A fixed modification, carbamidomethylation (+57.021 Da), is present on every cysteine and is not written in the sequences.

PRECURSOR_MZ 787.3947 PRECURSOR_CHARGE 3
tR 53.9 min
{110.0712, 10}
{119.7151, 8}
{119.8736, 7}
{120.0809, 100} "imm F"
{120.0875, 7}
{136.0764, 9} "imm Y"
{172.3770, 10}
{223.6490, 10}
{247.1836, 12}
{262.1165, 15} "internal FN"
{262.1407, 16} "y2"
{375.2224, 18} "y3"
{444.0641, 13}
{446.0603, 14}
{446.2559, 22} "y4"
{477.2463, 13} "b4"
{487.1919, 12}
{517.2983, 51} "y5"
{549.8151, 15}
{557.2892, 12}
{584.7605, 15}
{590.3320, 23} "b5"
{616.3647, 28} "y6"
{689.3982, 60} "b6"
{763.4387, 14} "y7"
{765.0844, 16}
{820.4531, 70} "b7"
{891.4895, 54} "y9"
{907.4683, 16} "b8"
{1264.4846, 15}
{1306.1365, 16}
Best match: KYNALVMSAFNNDAGFVAALDK selected as M+1, probability 0.75 / KYNALVMSAFN[Deamidated]NDAGFVAALDK, probability 0.10 / none of these, probability 0.15
Species: Homo sapiens; Precursor neutral mass: 2359.162 Da (M+1 peak)

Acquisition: Derived from Homo sapiens. Proteolytic enzyme: trypsin. Note that fragmentation was by HCD.